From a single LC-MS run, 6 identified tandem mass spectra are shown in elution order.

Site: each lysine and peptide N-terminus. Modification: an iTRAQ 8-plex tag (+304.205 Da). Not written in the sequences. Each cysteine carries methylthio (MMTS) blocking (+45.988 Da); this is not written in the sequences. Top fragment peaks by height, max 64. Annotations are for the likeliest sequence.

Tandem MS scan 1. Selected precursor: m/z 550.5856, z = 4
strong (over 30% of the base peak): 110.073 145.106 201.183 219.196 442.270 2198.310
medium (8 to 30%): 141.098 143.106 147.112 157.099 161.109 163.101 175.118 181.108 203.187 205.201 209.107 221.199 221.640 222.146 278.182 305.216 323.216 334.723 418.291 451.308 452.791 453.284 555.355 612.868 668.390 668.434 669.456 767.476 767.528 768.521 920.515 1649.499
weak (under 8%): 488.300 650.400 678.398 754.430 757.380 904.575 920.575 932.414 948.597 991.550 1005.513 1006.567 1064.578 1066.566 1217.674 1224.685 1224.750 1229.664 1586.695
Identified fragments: immonium H 110.07, b1 442.27, b3 668.43, b2 555.36, y5(2+) 612.87, b2(2+) 278.18, b1(2+) 221.64, b5(2+) 452.79, b3(2+) 334.72, b6(2+) 488.30, b5 904.58, y5 1224.75
Assignment: HLLVHAPEDKK, 0.90
Molecular formula: C79[13C]21H167N26[15N]3O25
Intensity explained: 33%
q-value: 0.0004
Organism: Homo sapiens

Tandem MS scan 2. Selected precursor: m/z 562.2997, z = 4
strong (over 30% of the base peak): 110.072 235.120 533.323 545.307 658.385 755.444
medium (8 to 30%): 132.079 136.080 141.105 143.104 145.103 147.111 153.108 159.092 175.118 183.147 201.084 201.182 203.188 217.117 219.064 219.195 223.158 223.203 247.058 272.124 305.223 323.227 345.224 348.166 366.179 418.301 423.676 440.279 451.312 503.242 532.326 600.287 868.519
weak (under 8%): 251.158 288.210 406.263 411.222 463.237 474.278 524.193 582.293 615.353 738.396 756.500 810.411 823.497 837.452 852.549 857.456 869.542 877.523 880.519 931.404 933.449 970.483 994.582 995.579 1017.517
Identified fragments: b2 533.32, y7 755.44, immonium H 110.07, y5 545.31, y6 658.39, internal-PH 235.12, y1 175.12, b1 418.30, internal-PHLDH 600.29, y3 345.22, internal-PC-CO 219.06, internal-PC 247.06, internal-HLD 366.18, internal-AEA 272.12, y8 868.52, internal-PLAE 411.22, y9 1017.52, b5 880.52
Assignment: LDPHLDHPCLPLAEAVR, 0.99
Molecular formula: C92[13C]7H160N27[15N]O27S2
Intensity explained: 54%
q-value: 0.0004
Organism: Homo sapiens

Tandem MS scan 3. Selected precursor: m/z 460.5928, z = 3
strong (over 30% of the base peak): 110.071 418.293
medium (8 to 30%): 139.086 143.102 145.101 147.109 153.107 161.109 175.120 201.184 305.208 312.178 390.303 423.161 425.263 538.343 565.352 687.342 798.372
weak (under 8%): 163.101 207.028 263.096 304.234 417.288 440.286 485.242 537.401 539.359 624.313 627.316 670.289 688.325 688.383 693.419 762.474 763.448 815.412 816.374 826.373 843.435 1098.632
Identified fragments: b1 418.29, immonium H 110.07, y5 687.34, y1 175.12, y3 425.26, y4 538.34, y2 312.18, a1 390.30, y6-NH3 798.37, b3 693.42, y6 815.41
Assignment: LFQCLLHR, 0.99
Molecular formula: C55[13C]7H102N17[15N]O13S2
Intensity explained: 56%
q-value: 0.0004
Organism: Homo sapiens

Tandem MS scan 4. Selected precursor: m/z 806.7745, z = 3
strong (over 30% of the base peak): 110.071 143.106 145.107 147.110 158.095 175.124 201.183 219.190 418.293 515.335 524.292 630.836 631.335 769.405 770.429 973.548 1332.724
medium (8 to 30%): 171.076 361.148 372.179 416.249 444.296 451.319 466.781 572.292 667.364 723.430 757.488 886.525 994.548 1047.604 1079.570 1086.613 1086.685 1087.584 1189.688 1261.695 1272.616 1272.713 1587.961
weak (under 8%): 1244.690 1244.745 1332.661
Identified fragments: y8 973.55, b8(2+) 631.34, b6(2+) 524.29, b9 1332.72, y1-NH3 158.10, y4 515.34, b4(2+) 416.25, internal-LEE 372.18, y9 1086.61
Assignment: RQLEESVDALSEELVQLR, 0.90
Molecular formula: C96[13C]7H176N29[15N]O36
Intensity explained: 30%
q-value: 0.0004
Organism: Homo sapiens

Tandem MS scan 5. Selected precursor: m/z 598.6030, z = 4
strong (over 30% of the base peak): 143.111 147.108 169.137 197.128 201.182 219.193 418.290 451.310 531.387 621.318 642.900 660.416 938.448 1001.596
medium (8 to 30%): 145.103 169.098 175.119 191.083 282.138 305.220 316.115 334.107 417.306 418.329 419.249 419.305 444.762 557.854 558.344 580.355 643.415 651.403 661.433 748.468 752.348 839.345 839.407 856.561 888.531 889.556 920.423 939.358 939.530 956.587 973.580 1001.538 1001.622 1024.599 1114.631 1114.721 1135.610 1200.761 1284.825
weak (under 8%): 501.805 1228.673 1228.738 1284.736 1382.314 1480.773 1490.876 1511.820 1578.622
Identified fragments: y1 451.31, b9(2+) 642.90, b6 1001.60, b1 419.25, b5(2+) 444.76, y2 580.36, y3 651.40, b7(2+) 557.85, b5 888.53
Assignment: NRELAILLGMLDPAEK, 0.99
Molecular formula: C92[13C]14H183N27[15N]2O30S
Intensity explained: 21%
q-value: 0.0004
Organism: Homo sapiens

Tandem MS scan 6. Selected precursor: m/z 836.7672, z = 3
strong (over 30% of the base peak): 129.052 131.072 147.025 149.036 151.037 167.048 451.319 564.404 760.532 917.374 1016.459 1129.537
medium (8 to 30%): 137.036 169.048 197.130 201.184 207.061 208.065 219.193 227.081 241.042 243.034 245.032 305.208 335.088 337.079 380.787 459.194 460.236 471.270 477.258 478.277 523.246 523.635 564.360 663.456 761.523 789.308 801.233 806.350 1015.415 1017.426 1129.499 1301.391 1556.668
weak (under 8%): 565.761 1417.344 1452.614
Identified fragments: y4 760.53, b6 1016.46, b5 917.37, y1 451.32, b7 1129.54, y2 564.40, b2 477.26, b4 789.31
Assignment: GDCYQVLIEDCIPVLK, 0.99
Molecular formula: C96[13C]14H182N24[15N]2O31S4
Intensity explained: 32%
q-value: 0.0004
Organism: Homo sapiens

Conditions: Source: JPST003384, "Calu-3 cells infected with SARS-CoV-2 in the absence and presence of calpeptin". Derived from Homo sapiens. Experimental condition: strain: Calu-3; material: cells. The protease here was trypsin. Instrument used: TripleTOF 5600.